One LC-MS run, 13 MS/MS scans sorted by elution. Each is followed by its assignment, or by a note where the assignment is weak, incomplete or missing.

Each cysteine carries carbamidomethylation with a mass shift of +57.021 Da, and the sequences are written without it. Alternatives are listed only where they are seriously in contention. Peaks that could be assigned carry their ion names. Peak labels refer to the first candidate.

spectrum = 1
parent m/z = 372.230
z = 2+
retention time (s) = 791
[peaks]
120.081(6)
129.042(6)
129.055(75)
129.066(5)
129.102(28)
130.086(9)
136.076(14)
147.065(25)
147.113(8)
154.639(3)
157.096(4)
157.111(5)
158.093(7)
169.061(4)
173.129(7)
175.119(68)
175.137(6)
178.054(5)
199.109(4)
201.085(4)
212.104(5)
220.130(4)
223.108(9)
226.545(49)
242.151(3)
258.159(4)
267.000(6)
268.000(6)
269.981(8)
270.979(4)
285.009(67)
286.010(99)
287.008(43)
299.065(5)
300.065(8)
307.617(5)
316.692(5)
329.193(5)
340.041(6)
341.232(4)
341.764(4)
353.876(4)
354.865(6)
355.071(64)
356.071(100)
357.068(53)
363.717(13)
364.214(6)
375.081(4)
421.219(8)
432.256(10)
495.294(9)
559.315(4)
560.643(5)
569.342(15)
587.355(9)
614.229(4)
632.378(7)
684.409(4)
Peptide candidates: unknown
Measured neutral mass: 742.445 Da

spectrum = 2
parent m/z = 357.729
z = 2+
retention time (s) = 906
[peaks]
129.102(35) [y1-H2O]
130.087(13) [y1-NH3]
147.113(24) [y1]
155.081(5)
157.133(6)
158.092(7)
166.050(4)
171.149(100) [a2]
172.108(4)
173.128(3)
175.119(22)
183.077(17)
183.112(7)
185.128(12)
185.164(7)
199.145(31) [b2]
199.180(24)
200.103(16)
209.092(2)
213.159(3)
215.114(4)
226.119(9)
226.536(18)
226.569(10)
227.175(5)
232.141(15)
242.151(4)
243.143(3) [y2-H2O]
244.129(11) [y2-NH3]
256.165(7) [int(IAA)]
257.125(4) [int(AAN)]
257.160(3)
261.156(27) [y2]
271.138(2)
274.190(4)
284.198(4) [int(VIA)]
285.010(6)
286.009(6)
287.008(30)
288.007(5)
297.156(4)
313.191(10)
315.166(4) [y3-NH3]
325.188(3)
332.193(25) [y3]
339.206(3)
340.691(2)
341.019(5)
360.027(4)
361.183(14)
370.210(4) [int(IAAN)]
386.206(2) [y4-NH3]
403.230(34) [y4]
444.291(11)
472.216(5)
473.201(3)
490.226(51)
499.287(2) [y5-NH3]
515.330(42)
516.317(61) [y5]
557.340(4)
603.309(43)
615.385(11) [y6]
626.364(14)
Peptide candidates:
1. VVIAANK: 0.95
Measured neutral mass: 713.443 Da

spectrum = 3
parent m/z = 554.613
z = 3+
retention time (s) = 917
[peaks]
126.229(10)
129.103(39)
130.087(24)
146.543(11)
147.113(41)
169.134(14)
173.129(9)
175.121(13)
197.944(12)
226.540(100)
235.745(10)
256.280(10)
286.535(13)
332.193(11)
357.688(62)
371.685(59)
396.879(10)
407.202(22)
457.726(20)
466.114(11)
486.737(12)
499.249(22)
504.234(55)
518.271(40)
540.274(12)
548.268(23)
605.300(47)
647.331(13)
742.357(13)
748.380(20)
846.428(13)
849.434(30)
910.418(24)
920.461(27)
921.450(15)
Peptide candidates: none found
Measured neutral mass: 1660.817 Da

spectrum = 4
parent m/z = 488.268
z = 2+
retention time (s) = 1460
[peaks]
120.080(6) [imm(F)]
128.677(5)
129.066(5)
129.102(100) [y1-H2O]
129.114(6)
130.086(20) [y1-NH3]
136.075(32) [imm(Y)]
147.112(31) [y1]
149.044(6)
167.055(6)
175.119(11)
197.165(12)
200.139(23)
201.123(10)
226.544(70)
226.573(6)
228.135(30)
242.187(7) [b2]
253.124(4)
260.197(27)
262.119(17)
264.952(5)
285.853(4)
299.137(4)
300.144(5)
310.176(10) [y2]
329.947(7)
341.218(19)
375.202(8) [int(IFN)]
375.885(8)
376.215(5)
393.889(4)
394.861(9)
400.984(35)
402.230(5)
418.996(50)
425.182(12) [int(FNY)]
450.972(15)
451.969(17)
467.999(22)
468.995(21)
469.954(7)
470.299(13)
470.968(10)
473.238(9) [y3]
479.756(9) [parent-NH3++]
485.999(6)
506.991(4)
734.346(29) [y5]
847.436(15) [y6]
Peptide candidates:
1. KIFNYYK: 0.85
Measured neutral mass: 974.521 Da

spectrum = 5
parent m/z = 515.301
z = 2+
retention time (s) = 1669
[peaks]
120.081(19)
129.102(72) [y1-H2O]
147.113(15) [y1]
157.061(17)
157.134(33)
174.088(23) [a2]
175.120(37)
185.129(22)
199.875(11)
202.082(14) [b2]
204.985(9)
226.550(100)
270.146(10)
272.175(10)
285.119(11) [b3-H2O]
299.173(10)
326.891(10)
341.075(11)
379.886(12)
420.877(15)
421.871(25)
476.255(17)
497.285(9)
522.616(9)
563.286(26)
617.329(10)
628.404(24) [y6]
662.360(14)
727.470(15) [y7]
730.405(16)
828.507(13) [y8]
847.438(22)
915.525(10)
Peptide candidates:
1. NSTVIPATVK: 0.90
Measured neutral mass: 1028.587 Da
Likely co-fragmented peptide: ALNAVSPTMK (2+, m/z 516.28): b2 185.13, b3 299.17, y4 476.26, y5 563.29, y8 847.44

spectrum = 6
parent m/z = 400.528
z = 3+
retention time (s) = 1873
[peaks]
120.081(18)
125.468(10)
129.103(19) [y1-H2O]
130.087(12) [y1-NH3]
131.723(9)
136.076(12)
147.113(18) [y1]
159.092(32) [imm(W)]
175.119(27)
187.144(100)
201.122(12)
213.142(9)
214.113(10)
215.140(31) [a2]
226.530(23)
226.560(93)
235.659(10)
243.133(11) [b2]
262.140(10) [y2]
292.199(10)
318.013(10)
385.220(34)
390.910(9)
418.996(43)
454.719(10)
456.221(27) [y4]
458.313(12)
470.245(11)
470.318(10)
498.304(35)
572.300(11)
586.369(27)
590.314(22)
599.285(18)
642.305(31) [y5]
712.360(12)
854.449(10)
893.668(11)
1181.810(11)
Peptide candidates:
1. LESDLWGHDK: 0.45
2. IESDLWGHDK: 0.45
These differ only by I and L, which have the same mass.
Measured neutral mass: 1198.562 Da

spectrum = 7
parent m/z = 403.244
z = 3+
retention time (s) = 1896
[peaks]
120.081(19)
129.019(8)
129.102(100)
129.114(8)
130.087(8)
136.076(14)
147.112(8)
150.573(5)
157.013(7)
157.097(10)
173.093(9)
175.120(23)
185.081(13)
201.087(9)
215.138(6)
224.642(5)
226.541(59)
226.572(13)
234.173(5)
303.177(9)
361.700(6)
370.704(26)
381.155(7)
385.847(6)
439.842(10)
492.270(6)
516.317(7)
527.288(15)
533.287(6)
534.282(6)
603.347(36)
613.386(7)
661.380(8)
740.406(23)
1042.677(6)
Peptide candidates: no peptide assigned
Measured neutral mass: 1206.710 Da

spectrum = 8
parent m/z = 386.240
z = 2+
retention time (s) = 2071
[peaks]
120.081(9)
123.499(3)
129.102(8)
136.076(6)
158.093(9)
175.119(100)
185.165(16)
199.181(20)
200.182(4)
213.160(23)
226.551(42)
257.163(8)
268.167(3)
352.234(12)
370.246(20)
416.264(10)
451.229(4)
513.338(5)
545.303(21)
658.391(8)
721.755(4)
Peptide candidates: no peptide assigned
Measured neutral mass: 770.465 Da

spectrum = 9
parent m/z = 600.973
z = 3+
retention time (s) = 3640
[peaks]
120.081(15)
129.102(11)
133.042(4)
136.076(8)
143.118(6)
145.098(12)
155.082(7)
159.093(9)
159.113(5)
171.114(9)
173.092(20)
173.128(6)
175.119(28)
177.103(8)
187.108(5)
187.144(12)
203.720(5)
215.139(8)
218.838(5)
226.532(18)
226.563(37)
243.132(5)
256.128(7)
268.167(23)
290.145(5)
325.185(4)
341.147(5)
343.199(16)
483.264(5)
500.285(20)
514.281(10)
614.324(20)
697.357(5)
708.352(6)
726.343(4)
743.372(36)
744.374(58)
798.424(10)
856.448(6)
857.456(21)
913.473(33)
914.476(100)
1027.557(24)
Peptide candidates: no confident match
Measured neutral mass: 1799.897 Da
A peptide near this m/z would explain some peaks: ATLGIENPLDR (2+, m/z 599.82): b2 173.09, y1 175.12, y2 290.15, b4 343.20, y4 500.29, y5 614.32, y6 743.37, y7 856.45, y8 913.47

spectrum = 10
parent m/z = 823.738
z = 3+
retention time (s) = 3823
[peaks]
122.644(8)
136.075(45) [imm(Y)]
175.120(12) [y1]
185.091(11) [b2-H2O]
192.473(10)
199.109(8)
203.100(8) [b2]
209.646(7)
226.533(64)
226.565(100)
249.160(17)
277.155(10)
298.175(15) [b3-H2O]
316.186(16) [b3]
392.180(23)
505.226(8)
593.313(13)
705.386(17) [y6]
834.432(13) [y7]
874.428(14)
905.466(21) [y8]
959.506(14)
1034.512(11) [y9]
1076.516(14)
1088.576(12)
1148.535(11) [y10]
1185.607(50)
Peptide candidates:
1. TTLIINCSPSAYNEAETQSTLR: 0.90
Measured neutral mass: 2468.192 Da

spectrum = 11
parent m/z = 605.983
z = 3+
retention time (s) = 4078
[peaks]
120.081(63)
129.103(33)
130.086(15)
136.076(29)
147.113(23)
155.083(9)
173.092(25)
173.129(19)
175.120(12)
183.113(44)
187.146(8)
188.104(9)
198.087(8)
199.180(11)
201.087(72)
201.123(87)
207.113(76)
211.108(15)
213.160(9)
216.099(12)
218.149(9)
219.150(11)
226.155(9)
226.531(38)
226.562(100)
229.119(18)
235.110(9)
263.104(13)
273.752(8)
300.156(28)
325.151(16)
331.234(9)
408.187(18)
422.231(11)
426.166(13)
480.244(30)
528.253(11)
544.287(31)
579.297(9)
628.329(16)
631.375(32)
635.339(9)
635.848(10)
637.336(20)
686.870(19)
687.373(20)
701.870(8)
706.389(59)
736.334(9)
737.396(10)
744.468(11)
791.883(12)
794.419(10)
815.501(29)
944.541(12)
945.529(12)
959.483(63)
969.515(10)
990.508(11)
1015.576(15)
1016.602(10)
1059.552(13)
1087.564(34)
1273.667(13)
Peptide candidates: none found
Measured neutral mass: 1814.927 Da

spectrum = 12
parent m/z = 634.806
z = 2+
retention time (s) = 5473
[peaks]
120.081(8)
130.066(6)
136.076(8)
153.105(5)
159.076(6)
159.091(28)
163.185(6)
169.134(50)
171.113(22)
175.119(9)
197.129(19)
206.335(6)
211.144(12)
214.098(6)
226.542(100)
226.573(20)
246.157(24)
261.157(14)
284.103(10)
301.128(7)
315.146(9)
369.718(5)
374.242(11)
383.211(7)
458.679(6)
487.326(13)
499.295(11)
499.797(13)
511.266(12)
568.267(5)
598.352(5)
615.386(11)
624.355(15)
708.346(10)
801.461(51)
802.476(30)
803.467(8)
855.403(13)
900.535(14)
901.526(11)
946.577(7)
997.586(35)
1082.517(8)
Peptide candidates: no confident match
Measured neutral mass: 1267.597 Da
A peptide near this m/z would explain some peaks: LGVPVWQLLGGK (2+, m/z 633.88): b2 171.11, y3 261.16, y4 374.24, y5 487.33, y6 615.39, y7 801.46, y8 900.54, y9 997.59

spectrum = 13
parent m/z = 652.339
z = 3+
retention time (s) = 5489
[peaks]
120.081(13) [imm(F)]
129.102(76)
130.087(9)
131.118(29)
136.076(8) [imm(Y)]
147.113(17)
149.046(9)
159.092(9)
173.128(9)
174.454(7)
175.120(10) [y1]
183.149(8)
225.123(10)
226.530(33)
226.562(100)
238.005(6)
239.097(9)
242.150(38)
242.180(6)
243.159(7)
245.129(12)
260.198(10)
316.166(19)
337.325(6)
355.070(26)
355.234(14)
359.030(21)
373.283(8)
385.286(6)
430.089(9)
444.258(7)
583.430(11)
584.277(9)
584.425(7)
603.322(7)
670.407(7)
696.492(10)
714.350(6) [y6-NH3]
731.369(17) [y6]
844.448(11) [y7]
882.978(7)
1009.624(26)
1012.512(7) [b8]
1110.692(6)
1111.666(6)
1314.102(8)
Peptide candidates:
1. KMQISFYNVIQEIADR: 0.70
Measured neutral mass: 1953.995 Da

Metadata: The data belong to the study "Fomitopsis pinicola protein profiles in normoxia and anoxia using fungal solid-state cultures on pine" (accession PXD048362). In terms of species, the sample is from Fomitopsis pinicola. The protease here was trypsin. What were the spectra measured on? Orbitrap Exploris 480.